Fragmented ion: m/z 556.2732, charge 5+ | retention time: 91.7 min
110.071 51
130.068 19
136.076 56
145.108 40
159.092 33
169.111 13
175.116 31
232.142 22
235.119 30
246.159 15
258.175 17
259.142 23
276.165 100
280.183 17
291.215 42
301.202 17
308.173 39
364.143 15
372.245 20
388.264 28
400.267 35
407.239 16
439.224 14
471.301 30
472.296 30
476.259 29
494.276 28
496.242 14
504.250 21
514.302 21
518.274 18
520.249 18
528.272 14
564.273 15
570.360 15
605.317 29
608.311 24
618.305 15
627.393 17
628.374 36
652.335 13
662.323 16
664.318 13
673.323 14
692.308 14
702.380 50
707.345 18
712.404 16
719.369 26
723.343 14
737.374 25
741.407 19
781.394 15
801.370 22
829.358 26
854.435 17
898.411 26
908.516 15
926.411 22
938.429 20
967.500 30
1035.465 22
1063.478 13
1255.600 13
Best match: [iTRAQ4plex]-YVSWGYIPHEDRYQHPTIDTR (good, 90%)
Chemical formula: C124[13C]3H181N34[15N]O36 | Calculated monoisotopic mass: 2776.3479 Da | Precursor mass error: -6.6 ppm | Explained intensity: 40% | From protein: Cytochrome-c3 hydrogenase (DN052_04135, A0A2W1K5N5) | Location: 259-279 | Order not shown by the fragments: W4-G5, Y6-Y13, Q14-H15, T17-D19
Peak assignments: 175.116: y(1), 276.165: y(2), 605.317: y(5), 702.380: y(6), 967.500: y(8), 308.173: b(1), 407.239: b(2), 494.276: b(3), 737.374: b(5), 259.142: y(2)-17, 476.259: b(3)-18, 719.369: b(5)-18, 280.183: a(1), 110.071: imm(H), 136.076: imm(Y), 159.092: imm(W), 145.108: intact tag

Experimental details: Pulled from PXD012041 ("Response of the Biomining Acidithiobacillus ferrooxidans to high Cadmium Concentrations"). Taxonomy: Acidithiobacillus ferrooxidans ATCC 53993. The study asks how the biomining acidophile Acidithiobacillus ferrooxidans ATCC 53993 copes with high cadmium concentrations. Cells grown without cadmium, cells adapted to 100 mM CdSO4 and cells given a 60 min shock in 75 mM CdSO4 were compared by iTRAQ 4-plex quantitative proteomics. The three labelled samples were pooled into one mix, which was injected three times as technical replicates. Recorded for this sample: strain: ATCC 53993; material: cells; itraq mix: control (114), adapted to 100 mM CdSO4 (115), 60 min shock in 75 mM CdSO4 (116). Proteins were subjected to digestion with trypsin. These spectra were measured on TripleTOF 5600.